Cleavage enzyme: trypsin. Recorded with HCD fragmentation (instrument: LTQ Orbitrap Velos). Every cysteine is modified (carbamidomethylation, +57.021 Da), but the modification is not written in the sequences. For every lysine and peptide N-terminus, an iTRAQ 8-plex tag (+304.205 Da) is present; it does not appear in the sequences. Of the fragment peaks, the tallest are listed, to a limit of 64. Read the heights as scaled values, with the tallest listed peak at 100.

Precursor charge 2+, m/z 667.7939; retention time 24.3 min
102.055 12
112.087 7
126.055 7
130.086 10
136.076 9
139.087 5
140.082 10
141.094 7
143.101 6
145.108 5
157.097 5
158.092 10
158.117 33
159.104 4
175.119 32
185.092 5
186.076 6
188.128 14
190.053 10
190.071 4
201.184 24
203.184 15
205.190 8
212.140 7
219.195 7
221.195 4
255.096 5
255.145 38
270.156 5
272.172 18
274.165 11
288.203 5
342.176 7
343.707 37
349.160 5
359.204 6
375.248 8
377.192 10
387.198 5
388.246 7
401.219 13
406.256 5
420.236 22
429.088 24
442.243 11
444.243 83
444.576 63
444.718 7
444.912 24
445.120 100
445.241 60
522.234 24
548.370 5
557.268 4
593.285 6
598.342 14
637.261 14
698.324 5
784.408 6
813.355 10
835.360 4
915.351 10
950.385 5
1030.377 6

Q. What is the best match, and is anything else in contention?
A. DYDDM(diox)SPR, 90%

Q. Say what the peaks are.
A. 175.12: y_1 +R, 272.17: y_2 +P, 359.20: y_3 +S, 522.23: y_4 +M(diox), 637.26: y_5 +D, 915.35: y_7 +YD, 420.24: b_1 +D, 698.32: b_3 +YD, 813.36: b_4 +D, 158.09: y_1-NH3, 255.15: y_2-NH3, 342.18: y_3-NH3, 112.09: R-NH3 immonium, 136.08: Y immonium

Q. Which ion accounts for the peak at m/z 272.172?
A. It is y_2 at m/z 272.172: the last 2 residues (PR), charge 1+.

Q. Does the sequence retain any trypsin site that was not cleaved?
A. Zero missed sites.

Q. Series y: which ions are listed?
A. y1, y2, y3, y4, y5 and y7.

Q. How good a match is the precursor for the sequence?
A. The mass error is -2.3 ppm, as the calculated m/z is 667.7954.